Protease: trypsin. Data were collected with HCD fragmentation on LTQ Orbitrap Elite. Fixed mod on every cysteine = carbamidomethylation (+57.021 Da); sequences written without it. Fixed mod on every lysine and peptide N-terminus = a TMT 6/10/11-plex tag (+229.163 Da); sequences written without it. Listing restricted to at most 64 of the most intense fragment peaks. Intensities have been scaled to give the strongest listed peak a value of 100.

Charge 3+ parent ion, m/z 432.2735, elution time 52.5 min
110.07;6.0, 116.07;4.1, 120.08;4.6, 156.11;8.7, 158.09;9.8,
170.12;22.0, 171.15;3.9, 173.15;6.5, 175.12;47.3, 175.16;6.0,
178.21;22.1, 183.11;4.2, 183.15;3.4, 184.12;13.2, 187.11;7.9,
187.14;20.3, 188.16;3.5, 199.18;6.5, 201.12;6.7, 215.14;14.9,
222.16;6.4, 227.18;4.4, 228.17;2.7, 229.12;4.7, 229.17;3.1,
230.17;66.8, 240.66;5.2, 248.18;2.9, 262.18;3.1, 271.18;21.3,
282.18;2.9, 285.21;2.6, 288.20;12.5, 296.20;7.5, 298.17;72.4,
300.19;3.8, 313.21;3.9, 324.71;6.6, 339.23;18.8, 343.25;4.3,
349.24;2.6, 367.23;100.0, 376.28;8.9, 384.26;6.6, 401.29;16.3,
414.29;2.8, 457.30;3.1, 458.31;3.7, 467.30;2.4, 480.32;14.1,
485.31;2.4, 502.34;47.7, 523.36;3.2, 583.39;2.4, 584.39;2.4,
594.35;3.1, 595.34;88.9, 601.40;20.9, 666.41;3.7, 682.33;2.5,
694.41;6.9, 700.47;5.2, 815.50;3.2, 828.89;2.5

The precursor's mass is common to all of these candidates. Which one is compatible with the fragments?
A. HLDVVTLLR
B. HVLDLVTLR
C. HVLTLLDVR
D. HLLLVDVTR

Option A.

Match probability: 99%
Ion assignments: 367.23 -> b1, 595.34 -> b3, 298.17 -> b3++, 230.17 -> cleaved tag, 502.34 -> y4, 175.12 -> y1, 271.18 -> y2-NH3, 601.40 -> y5, 187.14 -> TL-CO internal, 339.23 -> a1, 401.29 -> y3, 215.14 -> TL internal, 480.32 -> b2, 184.12 -> b1++, 288.20 -> y2, 158.09 -> y1-NH3, 694.41 -> b4, 201.12 -> VT internal, 384.26 -> y3-NH3, 199.18 -> LL-CO internal, 110.07 -> Imm-H, 700.47 -> y6, 240.66 -> b2++, 229.12 -> LD internal, 227.18 -> LL internal, 183.11 -> VT-H2O internal, 300.19 -> VVT internal, 666.41 -> a4, 815.50 -> y7, 282.18 -> VVT-H2O internal, 583.39 -> y5-H2O, 485.31 -> y4-NH3